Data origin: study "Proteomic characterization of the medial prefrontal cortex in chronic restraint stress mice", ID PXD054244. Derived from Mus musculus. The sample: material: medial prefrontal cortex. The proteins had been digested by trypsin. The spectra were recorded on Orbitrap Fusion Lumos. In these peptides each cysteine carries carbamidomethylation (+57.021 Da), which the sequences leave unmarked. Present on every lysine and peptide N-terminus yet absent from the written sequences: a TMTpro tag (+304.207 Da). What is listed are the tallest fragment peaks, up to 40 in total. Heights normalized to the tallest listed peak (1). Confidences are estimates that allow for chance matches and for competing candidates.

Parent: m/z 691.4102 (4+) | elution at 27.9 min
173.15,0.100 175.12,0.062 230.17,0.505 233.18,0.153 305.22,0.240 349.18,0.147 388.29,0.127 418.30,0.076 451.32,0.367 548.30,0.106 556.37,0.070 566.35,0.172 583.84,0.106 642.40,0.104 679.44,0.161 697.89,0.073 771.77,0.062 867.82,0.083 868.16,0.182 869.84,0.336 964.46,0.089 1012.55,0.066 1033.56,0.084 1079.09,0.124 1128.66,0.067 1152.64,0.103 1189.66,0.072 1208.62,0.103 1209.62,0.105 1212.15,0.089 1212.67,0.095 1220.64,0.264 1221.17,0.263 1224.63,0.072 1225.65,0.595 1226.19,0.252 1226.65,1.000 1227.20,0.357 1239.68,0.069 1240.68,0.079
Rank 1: NEKGEVEQEKLDK [0.90]
Molecular formula: C96[13C]28H208N22[15N]8O38; Precursor mass error: +5.4 ppm; Explained intensity: 18%; Bond coverage: 7 of 12; Protein: Plasma membrane calcium-transporting ATPase 4 (Atp2b4, Q6Q477); Organism: Mus musculus
Peak labels: 451.32 -> y(1)+ | 566.35 -> y(2)+ | 679.44 -> y(3)+ | 556.37 -> y(4)++ | 548.30 -> b(2)+ | 583.84 -> b(5)++ | 697.89 -> b(7)++ | 305.22 -> intact tag